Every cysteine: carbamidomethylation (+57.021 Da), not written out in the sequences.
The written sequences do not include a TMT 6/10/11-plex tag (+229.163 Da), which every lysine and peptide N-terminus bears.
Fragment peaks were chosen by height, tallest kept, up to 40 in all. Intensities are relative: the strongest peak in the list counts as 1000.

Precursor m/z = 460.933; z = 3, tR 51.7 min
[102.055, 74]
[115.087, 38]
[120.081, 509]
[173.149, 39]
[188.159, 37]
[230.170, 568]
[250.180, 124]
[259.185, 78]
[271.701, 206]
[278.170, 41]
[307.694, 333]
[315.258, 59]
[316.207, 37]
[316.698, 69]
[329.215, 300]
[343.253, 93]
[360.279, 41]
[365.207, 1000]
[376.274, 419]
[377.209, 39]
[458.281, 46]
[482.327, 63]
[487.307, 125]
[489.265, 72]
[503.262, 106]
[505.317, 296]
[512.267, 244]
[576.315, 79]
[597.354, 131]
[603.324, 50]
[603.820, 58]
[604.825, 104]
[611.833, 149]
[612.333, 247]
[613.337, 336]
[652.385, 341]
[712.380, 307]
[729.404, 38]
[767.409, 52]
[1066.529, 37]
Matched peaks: 102.055 [imm(E)], 120.081 [imm(F)], 230.170 [whole tag], 250.180 [b2^2+], 307.694 [b3^2+], 315.258 [a1], 343.253 [b1], 365.207 [b4^2+], 376.274 [y1], 482.327 [b2-NH3], 487.307 [y2-H2O], 503.262 [b6^2+], 505.317 [y2], 597.354 [b3-NH3], 652.385 [y3], 712.380 [b4-NH3], 729.404 [b4], 767.409 [y4]
Suggested sequence: LRDDFEK
Estimated confidence: 99%
Mods: only the fixed ones
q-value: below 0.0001
Protein match: Thyroid hormone receptor-associated protein 3 (Thrap3, Q569Z6)
Measured neutral mass: 1379.777 Da

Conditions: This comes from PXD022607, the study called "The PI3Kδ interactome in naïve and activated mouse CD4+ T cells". Sampled organism(s): Mus musculus. Experimental condition: material: CD4+ T cell blasts; extract: streptavidin affinity purification; mixed: p110δ-AviTag vs control pull-down, unstimulated vs TCR-stimulated. Digest: trypsin. Tandem mass spectra were obtained on Q Exactive Plus by means of HCD fragmentation.